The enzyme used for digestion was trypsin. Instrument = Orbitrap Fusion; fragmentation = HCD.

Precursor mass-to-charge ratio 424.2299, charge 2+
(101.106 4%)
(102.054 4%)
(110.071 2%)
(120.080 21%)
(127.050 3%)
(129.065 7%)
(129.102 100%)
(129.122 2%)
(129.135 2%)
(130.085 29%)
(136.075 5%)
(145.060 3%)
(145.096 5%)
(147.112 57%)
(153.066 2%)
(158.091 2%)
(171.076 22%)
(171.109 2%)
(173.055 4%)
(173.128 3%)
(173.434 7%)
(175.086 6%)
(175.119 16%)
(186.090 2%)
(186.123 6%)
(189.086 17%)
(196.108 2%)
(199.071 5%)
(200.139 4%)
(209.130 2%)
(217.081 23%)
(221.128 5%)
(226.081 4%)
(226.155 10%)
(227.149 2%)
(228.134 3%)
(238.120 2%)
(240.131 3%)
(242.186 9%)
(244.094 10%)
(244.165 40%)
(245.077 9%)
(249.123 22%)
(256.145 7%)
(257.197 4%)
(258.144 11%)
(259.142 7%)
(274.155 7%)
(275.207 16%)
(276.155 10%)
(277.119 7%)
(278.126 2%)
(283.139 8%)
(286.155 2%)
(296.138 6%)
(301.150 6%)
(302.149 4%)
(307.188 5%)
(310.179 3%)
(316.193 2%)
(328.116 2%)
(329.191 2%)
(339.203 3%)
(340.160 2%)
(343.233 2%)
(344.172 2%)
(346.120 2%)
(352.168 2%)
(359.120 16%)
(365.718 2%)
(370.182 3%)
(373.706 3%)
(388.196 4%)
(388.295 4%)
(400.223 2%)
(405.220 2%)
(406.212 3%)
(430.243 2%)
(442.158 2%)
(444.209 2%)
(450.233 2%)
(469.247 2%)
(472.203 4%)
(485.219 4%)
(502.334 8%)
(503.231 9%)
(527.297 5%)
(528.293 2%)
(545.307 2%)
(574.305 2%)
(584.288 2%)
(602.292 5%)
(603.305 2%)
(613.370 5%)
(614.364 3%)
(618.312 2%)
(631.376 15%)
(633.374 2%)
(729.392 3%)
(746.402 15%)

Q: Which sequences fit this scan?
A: TDENLKK (almost certain, 99%)

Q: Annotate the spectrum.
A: 101.106 [immonium K], 102.054 [immonium E], 129.102 [y1-H2O], 130.085 [y1-NH3], 147.112 [y1], 189.086 [a2], 199.071 [b2-H2O], 217.081 [b2], 257.197 [y2-H2O], 275.207 [y2], 307.188 [y5-H2O++], 316.193 [y5++], 328.116 [b3-H2O], 346.120 [b3], 359.120 [internal-DEN], 373.706 [y6++], 388.295 [y3], 442.158 [b4-H2O], 472.203 [internal-DENL], 502.334 [y4], 613.370 [y5-H2O], 631.376 [y5], 746.402 [y6]

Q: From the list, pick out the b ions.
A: b2 and b3.

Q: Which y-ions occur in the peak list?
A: y1, y2, y3, y4, y5 and y6.